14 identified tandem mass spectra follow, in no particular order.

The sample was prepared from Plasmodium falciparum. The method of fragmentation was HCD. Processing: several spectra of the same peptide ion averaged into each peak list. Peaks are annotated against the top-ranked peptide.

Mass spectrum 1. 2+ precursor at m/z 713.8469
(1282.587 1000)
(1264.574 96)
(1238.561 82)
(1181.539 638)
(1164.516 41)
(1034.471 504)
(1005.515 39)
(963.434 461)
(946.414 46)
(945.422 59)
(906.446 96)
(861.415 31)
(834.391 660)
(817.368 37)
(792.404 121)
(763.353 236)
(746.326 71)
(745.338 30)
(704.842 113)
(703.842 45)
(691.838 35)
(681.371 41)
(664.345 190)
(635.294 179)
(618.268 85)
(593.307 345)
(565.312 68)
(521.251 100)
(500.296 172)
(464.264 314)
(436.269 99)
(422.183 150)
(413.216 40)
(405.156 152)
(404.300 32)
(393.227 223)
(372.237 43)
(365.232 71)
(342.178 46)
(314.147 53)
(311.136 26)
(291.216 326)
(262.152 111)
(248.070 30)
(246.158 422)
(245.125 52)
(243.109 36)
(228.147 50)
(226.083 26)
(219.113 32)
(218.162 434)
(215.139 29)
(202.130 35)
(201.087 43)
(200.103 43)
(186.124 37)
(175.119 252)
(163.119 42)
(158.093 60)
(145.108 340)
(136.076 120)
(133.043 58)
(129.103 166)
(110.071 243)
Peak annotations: y1 at 175.119 | y2 at 262.152 | y3 at 422.183 | y4 at 521.251 | y5 at 635.294 | y6 at 763.353 | y7 at 834.391 | y8 at 963.434 | y9 at 1034.471 | y10 at 1181.539 | b1 at 246.158 | b2 at 393.227 | b3 at 464.264 | b4 at 593.307 | b5 at 664.345 | b6 at 792.404 | b7 at 906.446 | b8 at 1005.515 | y1-NH3 at 158.093 | y2-NH3 at 245.125 | y3-NH3 at 405.156 | y5-NH3 at 618.268 | y6-H2O at 745.338 | y6-NH3 at 746.326 | y7-NH3 at 817.368 | y8-H2O at 945.422 | y8-NH3 at 946.414 | y10-NH3 at 1164.516 | a1 at 218.162 | a2 at 365.232 | a3 at 436.269 | a4 at 565.312 | precursor-H2O 2+ at 704.842 | int AQ at 200.103 | int AE at 201.087 | int FA at 219.113 | int QN at 243.109 | int C[Carbamidomethyl]S at 248.070 | int AQN at 314.147 | int QNV at 342.178 | int AQNV at 413.216 | imm. C(cam) at 133.043 | tag ion at 145.108
Candidates, best first: {"[iTRAQ4plex]-TFAEAQNVC[Carbamidomethyl]SR": "99%"}
Monoisotopic mass: 1425.6792 Da
Explained intensity: 73%

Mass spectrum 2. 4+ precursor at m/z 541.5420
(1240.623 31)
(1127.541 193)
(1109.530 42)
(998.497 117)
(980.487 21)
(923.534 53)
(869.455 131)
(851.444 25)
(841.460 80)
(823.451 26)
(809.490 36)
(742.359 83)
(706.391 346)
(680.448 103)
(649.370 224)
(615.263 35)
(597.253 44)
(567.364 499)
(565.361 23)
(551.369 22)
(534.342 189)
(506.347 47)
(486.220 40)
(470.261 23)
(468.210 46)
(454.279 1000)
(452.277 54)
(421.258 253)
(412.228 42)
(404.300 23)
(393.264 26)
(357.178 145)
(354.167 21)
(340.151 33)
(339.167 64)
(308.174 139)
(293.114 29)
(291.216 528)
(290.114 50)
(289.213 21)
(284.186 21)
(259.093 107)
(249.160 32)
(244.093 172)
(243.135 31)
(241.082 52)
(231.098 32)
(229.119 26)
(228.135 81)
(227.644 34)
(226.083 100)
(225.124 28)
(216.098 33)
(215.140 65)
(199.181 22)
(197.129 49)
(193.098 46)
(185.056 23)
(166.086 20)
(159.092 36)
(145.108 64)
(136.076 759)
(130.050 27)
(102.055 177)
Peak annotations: y1 at 291.216 | y2 at 454.279 | y2 2+ at 227.644 | y3 at 567.364 | y3 2+ at 284.186 | y4 at 680.448 | y5 at 809.490 | y6 at 923.534 | b1 at 308.174 | b2 at 421.258 | b3 at 534.342 | b4 at 649.370 | b5 at 706.391 | b6 at 869.455 | b7 at 998.497 | b8 at 1127.541 | b9 at 1240.623 | b6-H2O at 851.444 | b7-H2O at 980.487 | b8-H2O at 1109.530 | a2 at 393.264 | a3 at 506.347 | a6 at 841.460 | int EI-CO at 215.140 | int NE-CO at 216.098 | int EI-H2O at 225.124 | int NE-H2O at 226.083 | int IN at 228.135 | int ID at 229.119 | int EE-CO at 231.098 | int EE-H2O at 241.082 | int EI at 243.135 | int NE at 244.093 | int EE at 259.093 | int YE at 293.114 | int EIN-H2O at 339.167 | int EIN at 357.178 | int INEL at 470.261 | int EEIN at 486.220 | imm. E at 102.055 | imm. Y at 136.076 | tag ion at 145.108
Candidates, best first: {"[iTRAQ4plex]-YLIDGYEEINELLYK[iTRAQ4plex]": "99%"}
Monoisotopic mass: 2162.1391 Da
Explained intensity: 89%
Protein: Merozoite surface protein 1 (MSP1, Q8I0U8)
Residues: 181-195

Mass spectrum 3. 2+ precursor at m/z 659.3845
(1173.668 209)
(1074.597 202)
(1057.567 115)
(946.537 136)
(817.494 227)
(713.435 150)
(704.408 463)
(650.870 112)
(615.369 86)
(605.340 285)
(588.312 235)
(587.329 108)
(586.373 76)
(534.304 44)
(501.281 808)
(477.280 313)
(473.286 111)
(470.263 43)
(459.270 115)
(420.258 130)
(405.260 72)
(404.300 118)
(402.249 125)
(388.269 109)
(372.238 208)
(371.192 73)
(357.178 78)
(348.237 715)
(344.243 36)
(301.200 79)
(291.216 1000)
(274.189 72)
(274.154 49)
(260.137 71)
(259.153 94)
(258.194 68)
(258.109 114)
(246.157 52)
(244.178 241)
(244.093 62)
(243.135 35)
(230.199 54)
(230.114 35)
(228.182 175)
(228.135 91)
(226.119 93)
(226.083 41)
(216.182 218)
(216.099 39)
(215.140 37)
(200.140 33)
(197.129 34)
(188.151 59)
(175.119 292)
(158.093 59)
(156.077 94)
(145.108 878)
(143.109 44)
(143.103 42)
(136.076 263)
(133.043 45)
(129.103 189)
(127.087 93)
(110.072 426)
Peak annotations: y1 at 291.216 | y2 at 348.237 | y3 at 477.280 | y4 at 605.340 | y5 at 704.408 | y6 at 817.494 | y7 at 946.537 | y8 at 1074.597 | b1 at 244.178 | b2 at 372.238 | b3 at 501.281 | b5 at 713.435 | y1-NH3 at 274.189 | y3-H2O at 459.270 | y4-H2O at 587.329 | y4-NH3 at 588.312 | y8-NH3 at 1057.567 | a1 at 216.182 | a2 at 344.243 | a3 at 473.286 | precursor-NH3 2+ at 650.870 | int VQ-CO at 200.140 | int EI-CO at 215.140 | int VQ at 228.135 | int QE-CO at 230.114 | int EI at 243.135 | int QE at 258.109 | int VQE at 357.178 | int QEI at 371.192 | int QEIV at 470.263 | tag ion at 145.108
Candidates, best first: {"[iTRAQ4plex]-VQEIVQEGK[iTRAQ4plex]": "99%"}
Monoisotopic mass: 1316.7544 Da
Explained intensity: 68%

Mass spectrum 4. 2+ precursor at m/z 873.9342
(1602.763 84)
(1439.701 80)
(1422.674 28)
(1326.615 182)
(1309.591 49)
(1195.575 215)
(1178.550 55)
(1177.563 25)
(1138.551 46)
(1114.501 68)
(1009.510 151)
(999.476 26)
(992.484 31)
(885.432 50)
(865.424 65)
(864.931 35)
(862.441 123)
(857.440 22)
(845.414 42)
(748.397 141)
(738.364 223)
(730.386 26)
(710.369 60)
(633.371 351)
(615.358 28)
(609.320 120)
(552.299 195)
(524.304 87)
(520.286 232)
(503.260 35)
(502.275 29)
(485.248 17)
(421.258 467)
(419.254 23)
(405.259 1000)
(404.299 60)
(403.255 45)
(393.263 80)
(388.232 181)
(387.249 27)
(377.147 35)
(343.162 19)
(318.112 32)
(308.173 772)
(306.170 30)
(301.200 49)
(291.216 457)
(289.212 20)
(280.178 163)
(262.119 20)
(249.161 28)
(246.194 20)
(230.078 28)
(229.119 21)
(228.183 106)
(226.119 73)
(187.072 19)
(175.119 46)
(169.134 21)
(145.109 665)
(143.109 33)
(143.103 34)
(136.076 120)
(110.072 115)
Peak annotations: y1 at 291.216 | y2 at 405.259 | y3 at 520.286 | y4 at 633.371 | y5 at 748.397 | y6 at 862.441 | y7 at 1009.510 | y8 at 1138.551 | y9 at 1195.575 | y10 at 1326.615 | y11 at 1439.701 | b1 at 308.173 | b2 at 421.258 | b3 at 552.299 | b4 at 609.320 | b5 at 738.364 | b6 at 885.432 | b7 at 999.476 | b8 at 1114.501 | y2-H2O at 387.249 | y2-NH3 at 388.232 | y3-H2O at 502.275 | y3-NH3 at 503.260 | y4-H2O at 615.358 | y5-H2O at 730.386 | y6-NH3 at 845.414 | y7-NH3 at 992.484 | y9-H2O at 1177.563 | y9-NH3 at 1178.550 | y10-NH3 at 1309.591 | y11-NH3 at 1422.674 | a1 at 280.178 | a2 at 393.263 | a3 at 524.304 | a5 at 710.369 | a6 at 857.440 | precursor-H2O 2+ at 864.931 | precursor-NH3 2+ at 865.424 | int GE at 187.072 | int DL at 229.119 | int ND at 230.078 | int FN at 262.119 | int MGE at 318.112 | int NDL at 343.162 | int FND at 377.147 | imm. Y at 136.076 | tag ion at 145.109
Candidates, best first: {"[iTRAQ4plex]-YIMGEFNDLDNK[iTRAQ4plex]": "99%"}
Monoisotopic mass: 1745.8538 Da
Explained intensity: 90%

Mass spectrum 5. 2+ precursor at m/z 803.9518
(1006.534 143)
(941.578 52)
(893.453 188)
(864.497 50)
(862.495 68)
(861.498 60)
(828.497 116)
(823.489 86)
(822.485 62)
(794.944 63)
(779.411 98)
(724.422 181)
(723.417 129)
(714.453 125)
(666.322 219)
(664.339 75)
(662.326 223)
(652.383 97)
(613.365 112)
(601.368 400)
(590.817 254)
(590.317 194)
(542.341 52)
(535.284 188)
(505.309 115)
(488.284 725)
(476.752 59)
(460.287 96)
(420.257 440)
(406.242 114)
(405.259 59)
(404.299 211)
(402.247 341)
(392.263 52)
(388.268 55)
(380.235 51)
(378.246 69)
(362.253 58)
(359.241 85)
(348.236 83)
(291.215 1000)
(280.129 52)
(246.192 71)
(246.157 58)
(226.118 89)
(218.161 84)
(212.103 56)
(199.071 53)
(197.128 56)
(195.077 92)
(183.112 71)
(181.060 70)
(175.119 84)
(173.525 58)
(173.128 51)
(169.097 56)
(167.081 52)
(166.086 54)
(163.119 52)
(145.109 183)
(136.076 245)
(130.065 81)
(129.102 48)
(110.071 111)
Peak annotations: y1 at 291.215 | y2 at 420.257 | y3 at 535.284 | y4 at 666.322 | y5 at 779.411 | y6 at 893.453 | y7 at 1006.534 | b1 at 246.157 | b2 at 359.241 | b3 at 488.284 | b4 at 601.368 | b5 at 714.453 | b6 at 828.497 | b7 at 941.578 | y2-H2O at 402.247 | a1 at 218.161 | a3 at 460.287 | precursor-H2O 2+ at 794.944 | tag ion at 145.109
Candidates, best first: {"[iTRAQ4plex]-TLEILNLMDEK[iTRAQ4plex]": "99%"}
Monoisotopic mass: 1605.8891 Da
Explained intensity: 53%

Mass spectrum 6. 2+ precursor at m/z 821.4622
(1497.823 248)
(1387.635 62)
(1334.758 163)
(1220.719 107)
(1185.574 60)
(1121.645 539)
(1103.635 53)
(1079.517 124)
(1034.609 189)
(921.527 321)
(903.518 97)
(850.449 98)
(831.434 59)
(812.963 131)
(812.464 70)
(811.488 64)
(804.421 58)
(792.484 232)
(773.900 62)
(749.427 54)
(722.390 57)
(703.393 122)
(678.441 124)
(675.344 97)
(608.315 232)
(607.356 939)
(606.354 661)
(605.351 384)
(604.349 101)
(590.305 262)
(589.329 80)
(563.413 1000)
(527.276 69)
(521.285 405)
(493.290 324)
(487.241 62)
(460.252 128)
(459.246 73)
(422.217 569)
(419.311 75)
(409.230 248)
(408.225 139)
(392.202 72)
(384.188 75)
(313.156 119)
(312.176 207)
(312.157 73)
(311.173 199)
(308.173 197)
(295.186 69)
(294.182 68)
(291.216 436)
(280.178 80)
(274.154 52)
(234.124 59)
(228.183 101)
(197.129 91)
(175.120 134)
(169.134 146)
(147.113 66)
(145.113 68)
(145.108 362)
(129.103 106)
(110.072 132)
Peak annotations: y1 at 291.216 | y2 at 563.413 | y3 at 678.441 | y4 at 792.484 | y5 at 921.527 | y6 at 1034.609 | y7 at 1121.645 | y8 at 1220.719 | y9 at 1334.758 | b1 at 308.173 | b2 at 422.217 | b3 at 521.285 | b4 at 608.315 | b6 at 850.449 | b8 at 1079.517 | y5-H2O at 903.518 | y7-H2O at 1103.635 | b4-H2O at 590.305 | b5-H2O at 703.393 | a1 at 280.178 | a3 at 493.290 | precursor-H2O 2+ at 812.464 | tag ion at 145.108 | precursor-H2O 2+ iso1 at 812.963
Candidates, best first: {"[iTRAQ4plex]-YNVSIENDK[iTRAQ4plex]K[iTRAQ4plex]": "99%"}
Monoisotopic mass: 1640.9099 Da
Explained intensity: 53%

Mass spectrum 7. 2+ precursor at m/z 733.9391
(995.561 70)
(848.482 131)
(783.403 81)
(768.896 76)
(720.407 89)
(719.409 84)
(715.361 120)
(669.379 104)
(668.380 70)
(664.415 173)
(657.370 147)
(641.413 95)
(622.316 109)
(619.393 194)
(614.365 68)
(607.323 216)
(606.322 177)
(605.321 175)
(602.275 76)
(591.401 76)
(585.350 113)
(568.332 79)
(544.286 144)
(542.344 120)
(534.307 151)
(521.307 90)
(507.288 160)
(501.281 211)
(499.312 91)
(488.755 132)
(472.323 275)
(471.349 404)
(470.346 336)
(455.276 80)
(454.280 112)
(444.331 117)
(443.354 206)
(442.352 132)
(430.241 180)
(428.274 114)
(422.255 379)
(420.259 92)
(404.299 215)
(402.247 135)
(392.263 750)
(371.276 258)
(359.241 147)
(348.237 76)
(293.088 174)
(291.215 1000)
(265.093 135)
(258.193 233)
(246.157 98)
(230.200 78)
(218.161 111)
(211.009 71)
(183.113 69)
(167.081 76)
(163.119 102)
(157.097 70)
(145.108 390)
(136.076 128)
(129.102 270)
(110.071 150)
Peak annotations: y1 at 291.215 | y2 at 392.263 | y3 at 507.288 | y4 at 622.316 | y6 at 848.482 | y7 at 995.561 | b1 at 246.157 | b2 at 359.241 | b3 at 472.323 | b4 at 619.393 | a1 at 218.161 | a3 at 444.331 | a4 at 591.401 | tag ion at 145.108
Candidates, best first: {"[iTRAQ4plex]-TILFILDDTK[iTRAQ4plex]": "99%"}
Monoisotopic mass: 1465.8636 Da
Explained intensity: 34%

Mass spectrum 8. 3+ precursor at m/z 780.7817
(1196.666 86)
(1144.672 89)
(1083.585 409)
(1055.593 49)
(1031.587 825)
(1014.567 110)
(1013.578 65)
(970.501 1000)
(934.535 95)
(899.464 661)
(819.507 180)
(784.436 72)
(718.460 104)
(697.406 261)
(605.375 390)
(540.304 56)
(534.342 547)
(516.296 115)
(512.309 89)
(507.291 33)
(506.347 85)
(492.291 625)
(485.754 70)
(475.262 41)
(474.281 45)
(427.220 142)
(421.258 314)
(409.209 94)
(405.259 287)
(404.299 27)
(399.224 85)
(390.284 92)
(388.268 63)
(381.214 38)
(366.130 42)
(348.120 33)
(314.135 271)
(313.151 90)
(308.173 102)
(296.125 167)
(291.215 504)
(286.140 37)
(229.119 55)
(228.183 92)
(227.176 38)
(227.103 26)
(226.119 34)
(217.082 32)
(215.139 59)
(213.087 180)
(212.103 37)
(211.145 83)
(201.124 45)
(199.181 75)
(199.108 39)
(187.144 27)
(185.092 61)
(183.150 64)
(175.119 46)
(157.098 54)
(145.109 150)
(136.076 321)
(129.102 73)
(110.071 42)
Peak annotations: y1 at 291.215 | y2 at 405.259 | y3 at 492.291 | y4 at 605.375 | y5 at 718.460 | y6 at 819.507 | y7 at 934.535 | y8 at 1031.587 | y8 2+ at 516.296 | y9 at 1144.672 | b1 at 308.173 | b2 at 421.258 | b3 at 534.342 | b4 at 697.406 | b5 at 784.436 | b6 at 899.464 | b7 at 970.501 | b8 at 1083.585 | b9 at 1196.666 | y3-H2O at 474.281 | y3-NH3 at 475.262 | y8-H2O at 1013.578 | y8-NH3 at 1014.567 | y8-H2O 2+ at 507.291 | a3 at 506.347 | a8 at 1055.593 | int IP-CO at 183.150 | int PD-CO at 185.092 | int TL-CO at 187.144 | int LI-CO at 199.181 | int LS at 201.124 | int IP at 211.145 | int PD at 213.087 | int TL at 215.139 | int DT at 217.082 | int LI at 227.176 | int PDT-H2O at 296.125 | int PDT at 314.135 | int YSD-H2O at 348.120 | int YSD at 366.130 | int IPDT at 427.220 | int PDTLL at 540.304 | imm. Y at 136.076 | tag ion at 145.109
Candidates, best first: {"[iTRAQ4plex]-YLIYSDALIIPDTLLSNK[iTRAQ4plex]": "99%"}
Monoisotopic mass: 2339.3232 Da
Explained intensity: 88%

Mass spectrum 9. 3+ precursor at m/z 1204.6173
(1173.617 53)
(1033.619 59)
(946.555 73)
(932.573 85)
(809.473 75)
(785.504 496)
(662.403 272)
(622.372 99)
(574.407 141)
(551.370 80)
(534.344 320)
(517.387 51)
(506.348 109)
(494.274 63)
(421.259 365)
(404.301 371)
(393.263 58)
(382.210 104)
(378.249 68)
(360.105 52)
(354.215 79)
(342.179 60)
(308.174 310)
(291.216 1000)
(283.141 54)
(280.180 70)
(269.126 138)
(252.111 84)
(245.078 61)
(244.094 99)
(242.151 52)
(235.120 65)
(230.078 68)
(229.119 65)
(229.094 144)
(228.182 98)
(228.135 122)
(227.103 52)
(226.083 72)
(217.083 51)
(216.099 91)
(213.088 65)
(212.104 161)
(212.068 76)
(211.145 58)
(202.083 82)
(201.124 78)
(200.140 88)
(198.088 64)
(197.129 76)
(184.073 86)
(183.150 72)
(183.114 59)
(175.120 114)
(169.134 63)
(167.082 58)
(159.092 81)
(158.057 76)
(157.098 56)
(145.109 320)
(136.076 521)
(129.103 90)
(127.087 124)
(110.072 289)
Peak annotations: y1 at 291.216 | y2 at 404.301 | y3 at 517.387 | y4 at 574.407 | y6 at 785.504 | y7 at 932.573 | y8 at 1033.619 | b1 at 308.174 | b2 at 421.259 | b3 at 534.344 | b4 at 662.403 | b5 at 809.473 | b8 at 1173.617 | a1 at 280.180 | a3 at 506.348 | int SN-H2O at 184.073 | int IN-CO at 200.140 | int LD-CO at 201.124 | int SN at 202.083 | int PN at 212.104 | int NE-CO at 216.099 | int NE-H2O at 226.083 | int IN at 228.135 | int NN at 229.094 | int LD at 229.119 | int LQ at 242.151 | int NE at 244.094 | int NH at 252.111 | int PNG at 269.126 | int PNGL at 382.210 | imm. H at 110.072 | imm. Y at 136.076 | tag ion at 145.109
Candidates, best first: {"[iTRAQ4plex]-YLLQFSNYINENNNHNLDDITFPNGLIK[iTRAQ4plex]": "90%"}
Monoisotopic mass: 3610.8300 Da
Explained intensity: 74%

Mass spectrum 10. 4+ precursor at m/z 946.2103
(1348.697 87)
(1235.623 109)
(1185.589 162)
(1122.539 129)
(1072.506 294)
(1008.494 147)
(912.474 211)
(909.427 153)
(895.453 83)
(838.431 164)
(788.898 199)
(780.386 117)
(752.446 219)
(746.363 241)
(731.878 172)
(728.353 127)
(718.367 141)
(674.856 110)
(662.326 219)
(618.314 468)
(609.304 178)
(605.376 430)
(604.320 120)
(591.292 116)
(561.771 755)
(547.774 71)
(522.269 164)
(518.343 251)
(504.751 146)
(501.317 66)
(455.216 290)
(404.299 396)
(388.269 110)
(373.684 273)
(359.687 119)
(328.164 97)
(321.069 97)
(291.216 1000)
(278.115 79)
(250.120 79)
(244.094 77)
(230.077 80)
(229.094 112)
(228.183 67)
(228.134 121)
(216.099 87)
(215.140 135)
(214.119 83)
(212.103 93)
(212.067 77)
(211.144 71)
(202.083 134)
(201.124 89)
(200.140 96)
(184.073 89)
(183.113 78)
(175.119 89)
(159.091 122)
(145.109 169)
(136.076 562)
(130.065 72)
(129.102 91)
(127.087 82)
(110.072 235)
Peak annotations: y1 at 291.216 | y2 at 404.299 | y3 at 518.343 | y4 at 605.376 | y5 at 752.446 | y6 at 912.474 | y7 at 1072.506 | y8 at 1185.589 | b3 at 522.269 | b4 at 609.304 | b5 at 746.363 | b5 2+ at 373.684 | b6 at 909.427 | b6 2+ at 455.216 | b7 at 1008.494 | b7 2+ at 504.751 | b8 at 1122.539 | b8 2+ at 561.771 | b9 at 1235.623 | b9 2+ at 618.314 | b10 at 1348.697 | b10 2+ at 674.856 | b11 2+ at 731.878 | b12 2+ at 788.898 | b13 2+ at 838.431 | b14 2+ at 895.453 | y3-NH3 at 501.317 | b4-H2O at 591.292 | b5-H2O at 728.353 | b12-NH3 2+ at 780.386 | a5 at 718.367 | int NS-H2O at 184.073 | int NL-CO at 200.140 | int NS at 202.083 | int VN at 214.119 | int TL at 215.140 | int NT at 216.099 | int NL at 228.134 | int NN at 229.094 | int DN at 230.077 | int NY-CO at 250.120 | int NY at 278.115 | int C[Carbamidomethyl]C[Carbamidomethyl] at 321.069 | int NNV at 328.164 | imm. H at 110.072 | imm. Y at 136.076 | tag ion at 145.109
Candidates, best first: {"[iTRAQ4plex]-TFESHYVNLLNNVNSNTLDNYLC[Carbamidomethyl]C[Carbamidomethyl]FSNIK[iTRAQ4plex]": "98%"}
Monoisotopic mass: 3780.8120 Da
Explained intensity: 85%

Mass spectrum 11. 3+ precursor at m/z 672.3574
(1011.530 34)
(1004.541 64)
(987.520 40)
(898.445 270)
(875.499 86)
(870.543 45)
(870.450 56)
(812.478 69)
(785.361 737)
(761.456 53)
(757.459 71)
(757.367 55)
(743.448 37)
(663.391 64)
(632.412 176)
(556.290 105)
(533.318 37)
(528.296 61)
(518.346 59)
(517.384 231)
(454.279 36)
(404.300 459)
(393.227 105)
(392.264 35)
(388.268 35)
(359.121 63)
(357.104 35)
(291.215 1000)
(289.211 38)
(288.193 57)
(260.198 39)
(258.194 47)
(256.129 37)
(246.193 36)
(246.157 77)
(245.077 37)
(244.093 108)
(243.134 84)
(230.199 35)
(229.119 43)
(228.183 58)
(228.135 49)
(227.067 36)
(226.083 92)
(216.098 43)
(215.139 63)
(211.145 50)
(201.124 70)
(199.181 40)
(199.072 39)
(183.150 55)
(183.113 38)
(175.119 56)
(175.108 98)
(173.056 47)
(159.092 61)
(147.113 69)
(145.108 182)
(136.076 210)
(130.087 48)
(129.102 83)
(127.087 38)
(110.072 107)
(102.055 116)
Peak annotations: y1 at 291.215 | y2 at 404.300 | y3 at 517.384 | y4 at 632.412 | y5 at 761.456 | y6 at 875.499 | y7 at 1004.541 | b1 at 246.157 | b2 at 393.227 | b3 at 556.290 | b5 at 785.361 | b6 at 898.445 | b7 at 1011.530 | y5-H2O at 743.448 | y7-NH3 at 987.520 | a3 at 528.296 | a5 at 757.367 | a6 at 870.450 | int DL-CO at 201.124 | int LE-CO at 215.139 | int EN-CO at 216.098 | int EN-H2O at 226.083 | int ED-H2O at 227.067 | int NI at 228.135 | int DL at 229.119 | int LE at 243.134 | int EN at 244.093 | int ED at 245.077 | int NED at 359.121 | imm. E at 102.055 | imm. Y at 136.076 | tag ion at 145.108
Candidates, best first: {"[iTRAQ4plex]-TFYDNILENEDLLK[iTRAQ4plex]": "99%"}
Monoisotopic mass: 2014.0503 Da
Explained intensity: 74%

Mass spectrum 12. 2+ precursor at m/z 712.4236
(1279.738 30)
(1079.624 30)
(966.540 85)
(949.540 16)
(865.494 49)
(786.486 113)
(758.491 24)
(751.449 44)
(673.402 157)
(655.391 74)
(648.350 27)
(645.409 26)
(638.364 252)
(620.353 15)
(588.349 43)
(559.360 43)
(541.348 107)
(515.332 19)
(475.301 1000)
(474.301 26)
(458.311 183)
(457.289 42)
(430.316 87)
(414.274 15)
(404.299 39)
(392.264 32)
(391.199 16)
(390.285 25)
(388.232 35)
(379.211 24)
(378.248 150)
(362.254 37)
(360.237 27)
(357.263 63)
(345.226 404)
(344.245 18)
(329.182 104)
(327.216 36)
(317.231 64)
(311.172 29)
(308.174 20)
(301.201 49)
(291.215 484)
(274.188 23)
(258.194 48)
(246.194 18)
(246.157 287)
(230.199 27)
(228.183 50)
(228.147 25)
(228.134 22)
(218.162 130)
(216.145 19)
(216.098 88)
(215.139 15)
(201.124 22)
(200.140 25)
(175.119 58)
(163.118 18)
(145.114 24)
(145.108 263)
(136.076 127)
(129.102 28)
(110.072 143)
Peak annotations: y1 at 291.215 | y2 at 378.248 | y3 at 475.301 | y4 at 638.364 | y5 at 751.449 | y6 at 865.494 | y7 at 966.540 | y8 at 1079.624 | b1 at 246.157 | b2 at 345.226 | b3 at 458.311 | b4 at 559.360 | b5 at 673.402 | b6 at 786.486 | y1-NH3 at 274.188 | y2-H2O at 360.237 | y3-H2O at 457.289 | y4-H2O at 620.353 | b2-H2O at 327.216 | b4-H2O at 541.348 | b5-H2O at 655.391 | a1 at 218.162 | a2 at 317.231 | a3 at 430.316 | a5 at 645.409 | a6 at 758.491 | int NL-CO at 200.140 | int IT at 215.139 | int TN at 216.098 | int NL at 228.134 | int ITN-H2O at 311.172 | int ITN at 329.182 | int NLY at 391.199 | imm. Y at 136.076 | tag ion at 145.108
Candidates, best first: {"[iTRAQ4plex]-TVITNLYPSK[iTRAQ4plex]": "99%"}
Monoisotopic mass: 1422.8326 Da
Explained intensity: 82%

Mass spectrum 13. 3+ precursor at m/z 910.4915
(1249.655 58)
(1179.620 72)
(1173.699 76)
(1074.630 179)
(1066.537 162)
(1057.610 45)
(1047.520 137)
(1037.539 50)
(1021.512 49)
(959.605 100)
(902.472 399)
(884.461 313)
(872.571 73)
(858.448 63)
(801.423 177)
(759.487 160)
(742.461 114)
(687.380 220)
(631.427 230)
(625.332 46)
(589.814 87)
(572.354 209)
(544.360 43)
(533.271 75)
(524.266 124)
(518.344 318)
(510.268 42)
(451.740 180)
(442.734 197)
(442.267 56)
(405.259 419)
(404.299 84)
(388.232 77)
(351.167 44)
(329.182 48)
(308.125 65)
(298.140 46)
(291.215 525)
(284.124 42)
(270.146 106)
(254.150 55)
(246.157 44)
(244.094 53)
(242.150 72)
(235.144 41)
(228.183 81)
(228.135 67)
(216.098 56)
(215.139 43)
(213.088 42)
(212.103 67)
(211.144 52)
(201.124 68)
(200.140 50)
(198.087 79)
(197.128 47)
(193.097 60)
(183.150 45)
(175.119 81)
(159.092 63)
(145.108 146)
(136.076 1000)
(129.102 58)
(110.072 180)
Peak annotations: y1 at 291.215 | y2 at 405.259 | y3 at 518.344 | y4 at 631.427 | y5 at 759.487 | y6 at 872.571 | y7 at 959.605 | y8 at 1074.630 | y9 at 1173.699 | b1 at 246.157 | b4 at 572.354 | b5 at 687.380 | b6 at 801.423 | b7 at 902.472 | b10 at 1249.655 | y2-NH3 at 388.232 | y5-NH3 at 742.461 | y8-NH3 at 1057.610 | b7-H2O at 884.461 | b8-H2O at 1047.520 | a4 at 544.360 | int NT-H2O at 198.087 | int LN-CO at 200.140 | int SL at 201.124 | int NT at 216.098 | int LN at 228.135 | int LQ at 242.150 | int SGY at 308.125 | int SLQ at 329.182 | int SLQL at 442.267 | imm. Y at 136.076 | tag ion at 145.108
Candidates, best first: {"[iTRAQ4plex]-TLNVDNTYIASGYVDSLQLLNK[iTRAQ4plex]": "99%"}
Monoisotopic mass: 2728.4527 Da
Explained intensity: 70%

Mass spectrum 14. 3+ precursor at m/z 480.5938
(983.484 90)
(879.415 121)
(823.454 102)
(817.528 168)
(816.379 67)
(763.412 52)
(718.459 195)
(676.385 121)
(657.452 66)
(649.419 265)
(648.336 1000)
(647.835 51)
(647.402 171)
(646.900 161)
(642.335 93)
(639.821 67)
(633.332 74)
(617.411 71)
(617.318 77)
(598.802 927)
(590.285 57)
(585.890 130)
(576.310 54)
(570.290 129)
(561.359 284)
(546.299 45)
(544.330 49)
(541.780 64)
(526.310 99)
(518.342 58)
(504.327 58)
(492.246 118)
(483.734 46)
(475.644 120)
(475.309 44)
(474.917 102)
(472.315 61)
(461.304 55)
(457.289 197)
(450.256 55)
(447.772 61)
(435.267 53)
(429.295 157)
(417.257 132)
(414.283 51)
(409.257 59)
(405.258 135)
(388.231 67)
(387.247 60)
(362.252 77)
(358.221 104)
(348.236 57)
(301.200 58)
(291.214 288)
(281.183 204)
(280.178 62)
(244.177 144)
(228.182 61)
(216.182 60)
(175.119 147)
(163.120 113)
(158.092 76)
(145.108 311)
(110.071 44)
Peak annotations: y1 at 175.119 | y3 at 561.359 | y3 2+ at 281.183 | y4 at 676.385 | y5 at 823.454 | y6 at 983.484 | y6 2+ at 492.246 | y7 2+ at 541.780 | y8 2+ at 570.290 | y9 2+ at 598.802 | b1 at 244.177 | b2 at 301.200 | b3 at 358.221 | b4 at 457.289 | b5 at 617.318 | b7 at 879.415 | b8 2+ at 576.310 | b9 2+ at 633.332 | y1-NH3 at 158.092 | y3-NH3 at 544.330 | y6-NH3 2+ at 483.734 | y9-NH3 2+ at 590.285 | a1 at 216.182 | a4 at 429.295 | precursor-NH3 3+ at 474.917 | int K[iTRAQ4plex]N at 387.247 | int DK[iTRAQ4plex] at 388.231 | tag ion at 145.108
Candidates, best first: {"[iTRAQ4plex]-VGGVC[Carbamidomethyl]FDK[iTRAQ4plex]NR": "99%"}
Monoisotopic mass: 1438.7595 Da
Explained intensity: 48%